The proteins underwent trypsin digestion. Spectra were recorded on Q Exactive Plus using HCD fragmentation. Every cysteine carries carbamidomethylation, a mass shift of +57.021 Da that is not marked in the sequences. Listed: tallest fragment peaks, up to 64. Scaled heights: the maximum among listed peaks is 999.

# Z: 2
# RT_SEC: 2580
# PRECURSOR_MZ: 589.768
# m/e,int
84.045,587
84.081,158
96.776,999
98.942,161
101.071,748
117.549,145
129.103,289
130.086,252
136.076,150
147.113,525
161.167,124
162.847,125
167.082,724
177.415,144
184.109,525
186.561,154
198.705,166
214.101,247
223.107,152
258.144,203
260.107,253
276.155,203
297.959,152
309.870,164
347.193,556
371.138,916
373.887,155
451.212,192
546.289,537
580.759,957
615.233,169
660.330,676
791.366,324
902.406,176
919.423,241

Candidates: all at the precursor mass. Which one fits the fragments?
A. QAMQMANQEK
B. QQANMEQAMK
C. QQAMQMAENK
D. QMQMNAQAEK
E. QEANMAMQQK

D: QMQMNAQAEK.

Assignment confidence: high, 99%
Fragment matches: E-H2O immonium 84.045, K-NH3 immonium 84.081, a1 101.071, y1-H2O 129.103, y1-NH3 130.086, y1 147.113, y2-H2O 258.144, b2 260.107, y2 276.155, y3 347.193, b3-NH3 371.138, y8-H2O²⁺ 451.212, y5 546.289, precursor-H2O²⁺ 580.759, b5-H2O 615.233, y6 660.330, y7 791.366, y8-NH3 902.406, y8 919.423